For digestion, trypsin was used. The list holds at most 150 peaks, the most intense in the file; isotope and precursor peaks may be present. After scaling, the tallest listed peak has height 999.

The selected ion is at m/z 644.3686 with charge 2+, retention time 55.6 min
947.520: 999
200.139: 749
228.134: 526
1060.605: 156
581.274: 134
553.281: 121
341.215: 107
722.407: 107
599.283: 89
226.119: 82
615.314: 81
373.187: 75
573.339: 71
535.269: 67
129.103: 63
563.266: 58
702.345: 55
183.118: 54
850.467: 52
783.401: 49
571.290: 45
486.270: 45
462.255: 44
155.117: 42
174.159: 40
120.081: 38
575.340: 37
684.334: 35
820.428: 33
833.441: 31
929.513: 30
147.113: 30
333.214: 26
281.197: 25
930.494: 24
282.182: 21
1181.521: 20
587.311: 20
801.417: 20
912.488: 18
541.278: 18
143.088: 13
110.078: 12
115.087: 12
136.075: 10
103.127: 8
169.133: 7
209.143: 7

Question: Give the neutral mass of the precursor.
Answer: 1286.723 Da, calculated as (m/z − 1.00728) × 2.

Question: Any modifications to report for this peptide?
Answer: No, nothing to report.

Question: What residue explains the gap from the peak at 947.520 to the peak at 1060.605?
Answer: The gap comes to 113.085. The residue that fits is leucine or isoleucine (L/I), residue mass 113.084.

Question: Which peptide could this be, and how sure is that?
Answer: {"NIIPQFLESVK": "high, 99%"}

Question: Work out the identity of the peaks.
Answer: {"120.08": "F immonium", "129.10": "y(1)-H2O", "147.11": "y(1)", "200.14": "a(2)", "226.12": "int. PQ", "228.13": "b(2)", "333.21": "y(3)", "341.22": "b(3)", "373.19": "int. PQF", "462.26": "y(4)", "486.27": "int. IPQF", "575.34": "y(5)", "615.31": "int. PQFLE", "702.35": "int. PQFLES", "722.41": "y(6)", "833.44": "y(7)-NH3", "850.47": "y(7)", "929.51": "y(8)-H2O", "930.49": "y(8)-NH3", "947.52": "y(8)", "1060.61": "y(9)"}

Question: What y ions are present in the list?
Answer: y1, y3, y4, y5, y6, y7, y8 and y9.

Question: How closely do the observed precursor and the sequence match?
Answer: Calculated m/z: 644.3690; error: -0.6 ppm.

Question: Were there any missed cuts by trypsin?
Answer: Zero missed sites.